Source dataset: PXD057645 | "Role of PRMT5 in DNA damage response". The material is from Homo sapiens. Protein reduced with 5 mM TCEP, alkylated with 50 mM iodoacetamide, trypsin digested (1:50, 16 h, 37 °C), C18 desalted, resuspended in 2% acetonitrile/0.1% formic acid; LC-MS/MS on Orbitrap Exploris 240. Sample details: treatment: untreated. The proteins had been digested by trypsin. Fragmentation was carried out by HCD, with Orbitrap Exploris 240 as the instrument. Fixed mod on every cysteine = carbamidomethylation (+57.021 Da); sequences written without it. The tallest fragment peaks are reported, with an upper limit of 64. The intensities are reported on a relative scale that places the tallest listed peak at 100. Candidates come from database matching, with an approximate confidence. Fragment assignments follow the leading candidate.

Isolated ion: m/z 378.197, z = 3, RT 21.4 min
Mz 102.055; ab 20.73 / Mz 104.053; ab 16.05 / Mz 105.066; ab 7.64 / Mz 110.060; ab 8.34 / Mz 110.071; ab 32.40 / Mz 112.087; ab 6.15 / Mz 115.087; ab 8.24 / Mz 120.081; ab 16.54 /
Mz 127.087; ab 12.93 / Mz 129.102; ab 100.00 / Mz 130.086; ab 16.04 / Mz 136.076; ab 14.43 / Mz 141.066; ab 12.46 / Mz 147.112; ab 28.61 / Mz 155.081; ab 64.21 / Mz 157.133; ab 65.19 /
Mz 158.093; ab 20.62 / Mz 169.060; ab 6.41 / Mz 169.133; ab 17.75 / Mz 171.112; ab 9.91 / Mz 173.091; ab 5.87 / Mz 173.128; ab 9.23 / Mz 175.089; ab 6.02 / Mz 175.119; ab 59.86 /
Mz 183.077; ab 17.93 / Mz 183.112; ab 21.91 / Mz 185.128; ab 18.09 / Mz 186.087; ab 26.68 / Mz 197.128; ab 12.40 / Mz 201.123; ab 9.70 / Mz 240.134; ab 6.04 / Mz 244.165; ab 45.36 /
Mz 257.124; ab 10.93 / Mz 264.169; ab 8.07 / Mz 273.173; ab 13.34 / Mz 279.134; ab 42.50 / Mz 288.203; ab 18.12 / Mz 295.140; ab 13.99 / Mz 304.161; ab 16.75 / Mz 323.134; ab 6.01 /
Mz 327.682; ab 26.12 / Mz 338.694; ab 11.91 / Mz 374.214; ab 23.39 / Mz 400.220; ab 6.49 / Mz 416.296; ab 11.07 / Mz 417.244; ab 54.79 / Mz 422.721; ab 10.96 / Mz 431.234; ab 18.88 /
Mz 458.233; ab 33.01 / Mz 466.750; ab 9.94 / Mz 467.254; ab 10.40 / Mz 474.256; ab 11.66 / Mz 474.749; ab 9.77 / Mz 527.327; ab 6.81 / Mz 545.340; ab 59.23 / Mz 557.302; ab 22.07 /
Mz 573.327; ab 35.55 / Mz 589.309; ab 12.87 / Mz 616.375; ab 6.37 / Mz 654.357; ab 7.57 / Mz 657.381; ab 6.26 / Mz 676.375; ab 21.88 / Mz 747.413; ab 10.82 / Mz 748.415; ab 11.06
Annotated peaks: 102.055 -> a1, 104.053 -> imm M, 112.087 -> imm R-NH3, 158.093 -> y1-NH3, 173.091 -> a2, 175.119 -> y1, 183.077 -> b2-H2O, 257.124 -> internal-AAN, 264.169 -> y4-H2O^2, 273.173 -> y4^2, 304.161 -> y2, 338.694 -> y5^2, 374.214 -> y6^2, 400.220 -> y3-NH3, 417.244 -> y3, 422.721 -> y7-NH3^2, 431.234 -> y7^2, 458.233 -> y8-NH3^2, 466.750 -> y8^2, 467.254 -> y8^2 isotope, 527.327 -> y4-H2O, 545.340 -> y4, 676.375 -> y5, 747.413 -> y6
Best match: EAANAMKLER
Conf.: 0.99
Modifications: none
Elemental formula: C46H81N15O16S
Monoisotopic mass: 1131.5706 Da
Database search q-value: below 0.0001
Protein: Long-chain-fatty-acid--CoA ligase 4 (ACSL4, O60488)
Protein positions: 655-664
Species: Homo sapiens